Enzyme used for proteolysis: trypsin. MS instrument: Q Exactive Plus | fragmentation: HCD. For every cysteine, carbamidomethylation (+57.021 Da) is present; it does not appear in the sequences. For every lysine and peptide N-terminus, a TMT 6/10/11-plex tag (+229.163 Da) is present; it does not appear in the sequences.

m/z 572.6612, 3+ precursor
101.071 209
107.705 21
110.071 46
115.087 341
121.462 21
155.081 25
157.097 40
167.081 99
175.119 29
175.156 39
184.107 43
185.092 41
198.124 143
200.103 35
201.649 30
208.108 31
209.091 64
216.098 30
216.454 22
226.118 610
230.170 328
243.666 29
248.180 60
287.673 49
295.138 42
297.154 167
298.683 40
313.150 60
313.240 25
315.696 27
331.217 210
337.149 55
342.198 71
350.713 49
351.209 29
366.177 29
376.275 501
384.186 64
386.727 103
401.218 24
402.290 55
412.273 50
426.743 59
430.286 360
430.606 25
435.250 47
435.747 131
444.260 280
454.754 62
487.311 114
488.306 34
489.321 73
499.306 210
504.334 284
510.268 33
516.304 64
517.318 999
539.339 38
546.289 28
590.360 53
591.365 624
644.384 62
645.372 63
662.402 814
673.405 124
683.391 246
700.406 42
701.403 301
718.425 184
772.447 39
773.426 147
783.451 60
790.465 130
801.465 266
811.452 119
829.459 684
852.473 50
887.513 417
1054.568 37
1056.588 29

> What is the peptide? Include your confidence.
1. TVSPSQPQASQK - near certain

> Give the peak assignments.
101.071 (imm. Q) | 157.097 (int(SP-CO)) | 167.081 (int(SP-H2O)) | 185.092 (int(SP)) | 198.124 (int(QP-CO)) | 200.103 (int(QA)) | 216.098 (int(SQ)) | 226.118 (int(QP)) | 230.170 (intact tag) | 287.673 (y3-NH3++) | 295.138 (int(PSQ-H2O)) | 297.154 (int(PQA)) | 313.150 (int(PSQ)) | 331.217 (b1) | 376.275 (y1) | 384.186 (int(PQAS)) | 386.727 (y5-H2O++) | 402.290 (a2) | 412.273 (b2-H2O) | 430.286 (b2) | 435.250 (y6-H2O++) | 435.747 (y6-NH3++) | 444.260 (y6++) | 487.311 (y2-NH3) | 489.321 (a3) | 499.306 (b3-H2O) | 504.334 (y2) | 517.318 (b3) | 591.365 (y3) | 645.372 (y4-NH3) | 662.402 (y4) | 673.405 (a5) | 683.391 (b5-H2O) | 701.403 (b5) | 772.447 (y5-H2O) | 790.465 (y5) | 801.465 (a6) | 811.452 (b6-H2O) | 829.459 (b6) | 887.513 (y6) | 1054.568 (b8)